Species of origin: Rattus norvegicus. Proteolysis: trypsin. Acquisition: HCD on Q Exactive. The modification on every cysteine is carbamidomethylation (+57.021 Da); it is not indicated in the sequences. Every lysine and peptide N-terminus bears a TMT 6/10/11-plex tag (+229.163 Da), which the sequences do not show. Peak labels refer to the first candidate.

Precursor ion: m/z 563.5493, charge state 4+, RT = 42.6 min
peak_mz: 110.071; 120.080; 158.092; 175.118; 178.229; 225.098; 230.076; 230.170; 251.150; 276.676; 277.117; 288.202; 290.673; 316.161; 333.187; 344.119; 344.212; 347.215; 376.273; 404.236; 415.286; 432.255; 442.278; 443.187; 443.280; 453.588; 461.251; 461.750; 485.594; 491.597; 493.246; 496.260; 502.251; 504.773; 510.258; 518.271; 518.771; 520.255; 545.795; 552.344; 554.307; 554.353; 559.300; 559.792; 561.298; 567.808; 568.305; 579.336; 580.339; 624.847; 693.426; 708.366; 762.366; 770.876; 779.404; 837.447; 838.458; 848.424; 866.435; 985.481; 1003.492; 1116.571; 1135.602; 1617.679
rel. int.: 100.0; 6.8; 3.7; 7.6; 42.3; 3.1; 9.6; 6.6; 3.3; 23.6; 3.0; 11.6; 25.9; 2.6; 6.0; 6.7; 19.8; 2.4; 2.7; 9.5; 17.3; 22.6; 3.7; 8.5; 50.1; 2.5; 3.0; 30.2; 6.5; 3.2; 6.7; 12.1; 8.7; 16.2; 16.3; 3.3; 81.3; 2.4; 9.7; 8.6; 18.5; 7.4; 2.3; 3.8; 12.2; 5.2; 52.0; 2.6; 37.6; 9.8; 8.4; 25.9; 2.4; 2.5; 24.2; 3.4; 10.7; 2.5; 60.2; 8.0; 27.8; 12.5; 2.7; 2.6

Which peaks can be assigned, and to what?
110.071 (Imm-H), 120.080 (Imm-F), 158.092 (y1-NH3), 175.118 (y1), 225.098 (int. HS), 230.076 (int. ND), 230.170 (cleaved tag), 251.150 (int. HI), 277.117 (int. FE), 290.673 (b3++), 316.161 (y3-NH3), 333.187 (y3), 344.119 (int. NDN), 344.212 (b1), 347.215 (b4++), 404.236 (b5++), 415.286 (a2), 432.255 (y4), 443.187 (int. NDNV), 443.280 (b2), 461.750 (b6++), 491.597 (b11+++), 493.246 (y9-H2O++), 502.251 (y9++), 510.258 (b7-NH3++), 518.771 (b7++), 520.255 (y14+++), 552.344 (a3), 559.792 (b8-NH3++), 561.298 (y5), 568.305 (b8++), 580.339 (b3), 624.847 (b9++), 693.426 (b4), 708.366 (y6), 770.876 (y14-H2O++), 779.404 (y7), 848.424 (y8-H2O), 866.435 (y8), 985.481 (y9-H2O), 1003.492 (y9), 1116.571 (y10), 1135.602 (b8)

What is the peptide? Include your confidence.
NVHINDNVLHSAFEVGTR [very strong]

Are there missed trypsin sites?
None were missed.

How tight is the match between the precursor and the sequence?
The expected m/z is 563.5500, making the error -1.2 ppm.